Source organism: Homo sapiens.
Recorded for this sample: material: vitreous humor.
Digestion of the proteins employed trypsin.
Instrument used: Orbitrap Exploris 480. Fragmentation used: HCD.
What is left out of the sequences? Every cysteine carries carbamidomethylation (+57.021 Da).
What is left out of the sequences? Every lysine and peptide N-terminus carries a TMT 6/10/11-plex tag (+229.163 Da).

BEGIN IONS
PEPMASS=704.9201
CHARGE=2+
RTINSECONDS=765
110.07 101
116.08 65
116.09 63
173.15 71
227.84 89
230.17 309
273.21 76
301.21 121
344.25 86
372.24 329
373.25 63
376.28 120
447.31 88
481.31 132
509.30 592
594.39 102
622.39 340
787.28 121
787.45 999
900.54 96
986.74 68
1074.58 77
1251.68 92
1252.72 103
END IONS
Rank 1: AAHIPENAK (confidence 99%)
PTMs: only the fixed ones
Monoisotopic mass: 1407.8240 Da
Matched intensity: 81%
Bond coverage: 6 of 8
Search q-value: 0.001
Neutral mass: 1407.826 Da
Fragment assignments: 376.28 y1 +K | 447.31 y2 +A | 787.45 y5 +PEN | 900.54 y6 +I | 301.21 b1 +A | 372.24 b2 +A | 509.30 b3 +H | 622.39 b4 +I | 273.21 a1 | 344.25 a2 | 481.31 a3 | 594.39 a4 | 110.07 immonium H | 230.17 intact tag